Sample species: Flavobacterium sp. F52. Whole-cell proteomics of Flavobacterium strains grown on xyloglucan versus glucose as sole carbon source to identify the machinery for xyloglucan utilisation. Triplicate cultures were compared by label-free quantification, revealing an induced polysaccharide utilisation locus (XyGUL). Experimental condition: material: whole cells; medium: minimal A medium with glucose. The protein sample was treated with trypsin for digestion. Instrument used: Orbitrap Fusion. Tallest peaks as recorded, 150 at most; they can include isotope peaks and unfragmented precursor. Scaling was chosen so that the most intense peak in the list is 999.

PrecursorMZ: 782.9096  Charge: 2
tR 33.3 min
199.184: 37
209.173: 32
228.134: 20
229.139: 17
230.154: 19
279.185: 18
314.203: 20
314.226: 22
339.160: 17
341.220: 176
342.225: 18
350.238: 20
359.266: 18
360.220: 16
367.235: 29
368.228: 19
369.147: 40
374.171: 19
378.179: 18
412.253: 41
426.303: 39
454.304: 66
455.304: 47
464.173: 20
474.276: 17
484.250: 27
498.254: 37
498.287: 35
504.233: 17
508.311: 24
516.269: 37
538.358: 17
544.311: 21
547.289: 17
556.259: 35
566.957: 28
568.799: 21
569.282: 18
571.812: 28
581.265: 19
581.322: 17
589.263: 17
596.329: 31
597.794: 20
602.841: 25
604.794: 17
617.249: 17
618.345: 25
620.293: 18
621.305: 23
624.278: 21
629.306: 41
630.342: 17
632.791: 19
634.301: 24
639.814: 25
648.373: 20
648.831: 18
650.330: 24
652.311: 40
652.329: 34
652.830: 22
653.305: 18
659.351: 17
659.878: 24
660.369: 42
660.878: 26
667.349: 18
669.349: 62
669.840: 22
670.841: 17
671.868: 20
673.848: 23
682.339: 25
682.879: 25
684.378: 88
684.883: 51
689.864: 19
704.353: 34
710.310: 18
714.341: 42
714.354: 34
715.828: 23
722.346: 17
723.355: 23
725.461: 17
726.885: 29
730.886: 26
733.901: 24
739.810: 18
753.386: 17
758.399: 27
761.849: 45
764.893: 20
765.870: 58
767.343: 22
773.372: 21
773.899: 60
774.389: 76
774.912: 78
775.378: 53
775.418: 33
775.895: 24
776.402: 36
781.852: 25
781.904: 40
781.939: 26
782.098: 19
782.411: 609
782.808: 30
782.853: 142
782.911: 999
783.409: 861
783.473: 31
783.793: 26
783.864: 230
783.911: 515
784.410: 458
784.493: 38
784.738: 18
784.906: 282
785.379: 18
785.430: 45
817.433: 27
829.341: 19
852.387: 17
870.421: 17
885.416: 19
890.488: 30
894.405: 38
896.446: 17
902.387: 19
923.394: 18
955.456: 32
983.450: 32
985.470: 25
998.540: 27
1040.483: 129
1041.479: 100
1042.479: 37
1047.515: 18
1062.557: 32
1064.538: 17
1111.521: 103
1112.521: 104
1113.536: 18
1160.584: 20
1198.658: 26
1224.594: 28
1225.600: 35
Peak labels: 228.13: b2, 341.22: b3, 342.23: b3 M+1, 360.22: y3, 454.30: b4, 508.31: b5-17, 544.31: y5-64, 556.26: y10^2, 669.35: y12^2, 704.35: y6-18, 722.35: y6, 773.90: p-18^2, 774.39: p-17^2, 782.91: p^2, 783.41: p^2 M+1, 852.39: y7-17, 983.45: y8, 1040.48: y9, 1041.48: y9 M+1, 1042.48: y9 M+2, 1047.52: y10-64, 1111.52: y10, 1112.52: y10 M+1, 1224.59: y11, 1225.60: y11 M+1
Interpretation: NLILAGNFNM[Oxidation]TNVK
P(correct): 90%
Mods: oxidation on M10
Error: -2.1 ppm
Cleavages seen: 7 of 13
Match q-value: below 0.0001
Neutral mass: 1563.805 Da
Residues the ladder does not order: N1-L2, N7-F8, N9-T11, N12-K14